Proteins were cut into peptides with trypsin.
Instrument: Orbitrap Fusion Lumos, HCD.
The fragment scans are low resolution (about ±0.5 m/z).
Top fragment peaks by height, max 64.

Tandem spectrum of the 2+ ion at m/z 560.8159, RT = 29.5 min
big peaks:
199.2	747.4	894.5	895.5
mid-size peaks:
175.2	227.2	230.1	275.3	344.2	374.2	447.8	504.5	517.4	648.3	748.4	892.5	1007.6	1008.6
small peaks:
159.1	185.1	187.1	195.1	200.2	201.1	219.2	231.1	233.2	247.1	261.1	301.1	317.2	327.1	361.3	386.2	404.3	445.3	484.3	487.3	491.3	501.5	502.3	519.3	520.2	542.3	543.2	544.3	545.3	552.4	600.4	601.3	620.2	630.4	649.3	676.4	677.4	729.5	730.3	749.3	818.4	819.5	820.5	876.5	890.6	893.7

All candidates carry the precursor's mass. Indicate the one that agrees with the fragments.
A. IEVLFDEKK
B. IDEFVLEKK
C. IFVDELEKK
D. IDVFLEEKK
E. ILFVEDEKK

Selected: E, ILFVEDEKK. Totals of matched b and y ions: 6 for A, 7 for B, 7 for C, 6 for D and 12 for E.

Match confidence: 0.99
Marked peaks:
m/z 275.3: y2
m/z 404.3: y3
m/z 519.3: y4
m/z 648.3: y5
m/z 747.4: y6
m/z 894.5: y7
m/z 447.8: y7^2
m/z 1007.6: y8
m/z 504.5: y8^2
m/z 227.2: b2
m/z 386.2: y3-18
m/z 502.3: y4-17
m/z 630.4: y5-18
m/z 729.5: y6-18
m/z 876.5: y7-18
m/z 199.2: a2
m/z 818.4: a7
m/z 374.2: b3 or y6^2
m/z 520.2: y4 M+1
m/z 649.3: y5 M+1
m/z 895.5: y7 M+1
m/z 1008.6: y8 M+1